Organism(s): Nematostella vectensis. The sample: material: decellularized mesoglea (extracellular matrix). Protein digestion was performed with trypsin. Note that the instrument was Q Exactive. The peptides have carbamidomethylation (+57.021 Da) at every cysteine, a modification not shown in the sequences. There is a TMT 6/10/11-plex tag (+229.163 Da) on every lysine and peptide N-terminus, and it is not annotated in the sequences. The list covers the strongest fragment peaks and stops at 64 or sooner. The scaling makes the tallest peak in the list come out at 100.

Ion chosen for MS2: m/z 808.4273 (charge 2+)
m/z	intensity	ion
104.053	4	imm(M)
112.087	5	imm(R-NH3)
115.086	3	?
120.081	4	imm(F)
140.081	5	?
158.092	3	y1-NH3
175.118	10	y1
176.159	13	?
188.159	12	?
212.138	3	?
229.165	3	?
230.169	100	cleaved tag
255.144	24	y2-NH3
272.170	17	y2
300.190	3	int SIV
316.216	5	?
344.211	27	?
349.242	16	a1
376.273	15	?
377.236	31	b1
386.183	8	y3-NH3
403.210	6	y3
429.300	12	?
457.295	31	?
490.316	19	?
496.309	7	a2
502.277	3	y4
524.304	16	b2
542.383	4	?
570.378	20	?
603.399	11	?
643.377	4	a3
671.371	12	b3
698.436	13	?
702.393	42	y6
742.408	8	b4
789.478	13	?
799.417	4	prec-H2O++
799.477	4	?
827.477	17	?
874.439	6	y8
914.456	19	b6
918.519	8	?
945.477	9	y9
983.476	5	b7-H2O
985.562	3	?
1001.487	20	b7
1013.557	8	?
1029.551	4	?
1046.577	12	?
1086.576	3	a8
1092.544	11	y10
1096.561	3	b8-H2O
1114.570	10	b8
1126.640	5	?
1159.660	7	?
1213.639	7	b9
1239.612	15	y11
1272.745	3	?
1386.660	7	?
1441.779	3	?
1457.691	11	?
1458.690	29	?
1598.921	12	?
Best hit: FFFAGDSIVMPR
Certainty: firm, 99%
Modified residues: only the fixed ones
Formula: C74[13C]4H115N16[15N]O18S
Precursor mass error: -1.9 ppm
Matched intensity: 56%
Taxon: Nematostella vectensis
Order not fixed by the main ion series: G5-D6